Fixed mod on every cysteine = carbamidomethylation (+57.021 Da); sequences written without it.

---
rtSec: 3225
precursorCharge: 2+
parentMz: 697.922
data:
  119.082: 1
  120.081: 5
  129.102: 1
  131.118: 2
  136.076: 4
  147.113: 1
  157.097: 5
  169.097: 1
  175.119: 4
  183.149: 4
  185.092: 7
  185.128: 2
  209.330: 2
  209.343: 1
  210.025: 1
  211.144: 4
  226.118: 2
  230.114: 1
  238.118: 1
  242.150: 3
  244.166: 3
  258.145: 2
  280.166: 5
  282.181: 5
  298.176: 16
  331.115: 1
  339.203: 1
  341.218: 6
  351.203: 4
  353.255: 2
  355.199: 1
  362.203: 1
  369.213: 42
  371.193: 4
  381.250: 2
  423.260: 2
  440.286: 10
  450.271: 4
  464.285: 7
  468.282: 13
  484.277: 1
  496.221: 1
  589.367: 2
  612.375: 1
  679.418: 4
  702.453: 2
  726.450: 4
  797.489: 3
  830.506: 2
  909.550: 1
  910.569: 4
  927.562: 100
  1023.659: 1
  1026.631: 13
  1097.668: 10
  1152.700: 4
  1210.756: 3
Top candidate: SPLAVPQLTTVLR
Reliability: firm, 99%
PTMs: none | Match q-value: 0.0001 | Order taken from the database: S1-P2, T9-L12
Assignments:
* 157.097 = a2
* 175.119 = y1
* 183.149 = int PL-CO
* 185.092 = b2
* 185.128 = int LA
* 211.144 = int PL
* 226.118 = int PQ
* 280.166 = b3-H2O
* 282.181 = int PLA
* 298.176 = b3
* 339.203 = int PQL
* 341.218 = a4
* 351.203 = b4-H2O
* 369.213 = b4
* 381.250 = int PLAV
* 440.286 = a5
* 450.271 = b5-H2O
* 464.285 = y8++
* 468.282 = b5
* 589.367 = y5
* 702.453 = y6
* 830.506 = y7
* 909.550 = y8-H2O
* 927.562 = y8
* 1026.631 = y9
* 1097.668 = y10
* 1210.756 = y11
Probably mixed in: LQEILAPEIIVR, 2+, precursor 697.42. Ions: b2 242.150, b3 371.193, b4 484.277, y6 726.450, y7 797.489, y8 910.569, y9 1023.659, y10 1152.700

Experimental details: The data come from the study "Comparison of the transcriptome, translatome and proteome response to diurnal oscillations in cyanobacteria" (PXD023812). Organism: Synechocystis sp. PCC 6803 substr. GT-I. The peptides come from proteins digested with trypsin. Instrument: Q Exactive HF (fragmentation by HCD).